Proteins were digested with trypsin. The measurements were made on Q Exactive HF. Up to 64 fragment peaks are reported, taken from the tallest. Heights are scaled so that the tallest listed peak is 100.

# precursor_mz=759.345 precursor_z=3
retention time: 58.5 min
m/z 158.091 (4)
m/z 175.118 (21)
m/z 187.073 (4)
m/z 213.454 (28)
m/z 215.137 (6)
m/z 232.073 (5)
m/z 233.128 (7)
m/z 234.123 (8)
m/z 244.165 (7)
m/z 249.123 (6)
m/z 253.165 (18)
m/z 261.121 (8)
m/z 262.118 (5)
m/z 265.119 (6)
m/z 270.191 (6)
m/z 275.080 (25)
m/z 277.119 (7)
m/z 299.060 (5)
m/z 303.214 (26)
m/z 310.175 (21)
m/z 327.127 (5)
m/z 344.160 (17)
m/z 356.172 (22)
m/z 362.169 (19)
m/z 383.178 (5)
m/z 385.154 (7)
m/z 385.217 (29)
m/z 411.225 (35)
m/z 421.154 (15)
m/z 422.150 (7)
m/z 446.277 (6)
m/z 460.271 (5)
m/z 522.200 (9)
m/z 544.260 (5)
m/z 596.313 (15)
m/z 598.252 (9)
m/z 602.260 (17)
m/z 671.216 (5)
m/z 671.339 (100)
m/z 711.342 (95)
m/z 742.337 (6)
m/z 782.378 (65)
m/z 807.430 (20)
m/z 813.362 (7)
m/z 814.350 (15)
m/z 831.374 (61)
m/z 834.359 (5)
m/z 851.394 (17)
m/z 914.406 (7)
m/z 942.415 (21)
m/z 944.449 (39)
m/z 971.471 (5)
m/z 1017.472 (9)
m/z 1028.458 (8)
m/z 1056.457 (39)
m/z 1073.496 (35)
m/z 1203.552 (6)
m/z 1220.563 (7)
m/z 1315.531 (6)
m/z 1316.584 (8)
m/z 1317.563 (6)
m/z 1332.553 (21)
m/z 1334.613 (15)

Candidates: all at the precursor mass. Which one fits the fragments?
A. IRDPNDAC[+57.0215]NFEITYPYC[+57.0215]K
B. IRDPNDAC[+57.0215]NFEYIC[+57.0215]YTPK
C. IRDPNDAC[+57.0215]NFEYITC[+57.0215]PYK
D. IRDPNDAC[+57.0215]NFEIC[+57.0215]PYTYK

The answer is D, IRDPNDAC[+57.0215]NFEIC[+57.0215]PYTYK.

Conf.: 99%
Explained peaks:
int(DA): 187.07
int(AC[+57.0215]): 232.07
b4-17^2: 233.13
int(NF-28): 234.12
int(FE-28): 249.12
b2-17: 253.17
int(PY): 261.12
int(NF): 262.12
int(YT): 265.12
b2: 270.19
int(C[+57.0215]N): 275.08
int(FE): 277.12
y2: 310.18
int(DPN): 327.13
int(PYT-18): 344.16
b6^2: 356.17
int(PYT): 362.17
b7-17^2: 383.18
b3: 385.22
y3: 411.23
int(C[+57.0215]PY): 421.15
int(C[+57.0215]NF): 422.15
int(C[+57.0215]PYT): 522.20
b5: 596.31
b10^2: 602.26
y5: 671.34
b6: 711.34
b7: 782.38
y6-18: 813.36
y6-17: 814.35
y6: 831.37
b8: 942.42
y7: 944.45
a9: 1028.46
b9: 1056.46
y8: 1073.50
y9-17: 1203.55
y9: 1220.56
b11-17: 1315.53
y10-18: 1316.58
y10-17: 1317.56
b11: 1332.55
y10: 1334.61